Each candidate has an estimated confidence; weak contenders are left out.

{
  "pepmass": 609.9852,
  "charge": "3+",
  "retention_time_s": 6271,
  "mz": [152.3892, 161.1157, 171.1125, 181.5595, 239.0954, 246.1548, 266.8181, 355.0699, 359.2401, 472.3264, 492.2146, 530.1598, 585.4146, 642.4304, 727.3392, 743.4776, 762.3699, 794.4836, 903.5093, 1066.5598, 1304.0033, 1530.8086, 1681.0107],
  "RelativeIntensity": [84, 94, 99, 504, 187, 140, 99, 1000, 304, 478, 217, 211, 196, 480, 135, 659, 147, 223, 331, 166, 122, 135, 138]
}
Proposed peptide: GLTNYAAAYC(cam)TGLLLAR, probability 99%
Formula: C81H130N22O24S | Calculated mass: 1826.9349 Da | Error: -0.6 ppm | Bond coverage: 9 of 16 | Species: Mus musculus | Neutral mass: 1826.934 Da
Fragment annotation:
- y2+, 246.1548
- y3+, 359.2401
- y4+, 472.3264
- y5+, 585.4146
- y6+, 642.4304
- y7+, 743.4776
- y8+, 903.5093
- y9+, 1066.5598
- b2+, 171.1125
- b8+, 762.3699

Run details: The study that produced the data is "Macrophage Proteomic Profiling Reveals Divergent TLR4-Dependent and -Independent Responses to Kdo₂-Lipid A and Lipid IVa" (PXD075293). Organism: Mus musculus. The sample was digested using trypsin. Spectra were recorded on LTQ Orbitrap Elite using HCD fragmentation.